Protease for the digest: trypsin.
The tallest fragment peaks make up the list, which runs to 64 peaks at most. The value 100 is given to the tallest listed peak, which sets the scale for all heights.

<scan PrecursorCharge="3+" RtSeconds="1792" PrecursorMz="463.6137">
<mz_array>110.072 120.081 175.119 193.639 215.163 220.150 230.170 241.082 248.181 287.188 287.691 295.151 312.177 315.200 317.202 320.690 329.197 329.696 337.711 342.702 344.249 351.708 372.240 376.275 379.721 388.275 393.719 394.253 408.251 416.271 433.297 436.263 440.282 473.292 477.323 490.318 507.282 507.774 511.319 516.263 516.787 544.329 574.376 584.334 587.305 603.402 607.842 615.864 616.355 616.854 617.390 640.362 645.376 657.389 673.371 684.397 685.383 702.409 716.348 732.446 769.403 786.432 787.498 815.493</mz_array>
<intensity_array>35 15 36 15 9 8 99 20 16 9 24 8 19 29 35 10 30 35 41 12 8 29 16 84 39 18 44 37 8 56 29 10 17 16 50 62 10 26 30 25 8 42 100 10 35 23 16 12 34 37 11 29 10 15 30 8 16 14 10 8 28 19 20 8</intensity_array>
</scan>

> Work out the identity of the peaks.
- b1++, 193.639
- b2-H2O++, 220.150
- whole tag, 230.170
- b4++, 329.197
- y1, 376.275
- b5++, 393.719
- b2-NH3, 440.282
- y2-NH3, 473.292
- y2, 490.318
- b7++, 507.282
- b3-NH3, 511.319
- y3, 603.402
- b4-NH3, 640.362
- b4, 657.389
- y4, 732.446
- b5-NH3, 769.403
- b5, 786.432

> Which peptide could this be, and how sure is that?
[+229.1629]-RAAEELNK[+229.1629]
Est. probability: 99%
Other candidates: n/a
Further peaks fit a co-eluting peptide: [+229.1629]-SVQEEAGFHR (3+, m/z 463.58): y1 175.119, y2 312.177, b2 416.271, y4 516.263, b3 544.329, y5 587.305, b4 673.371, y6 716.348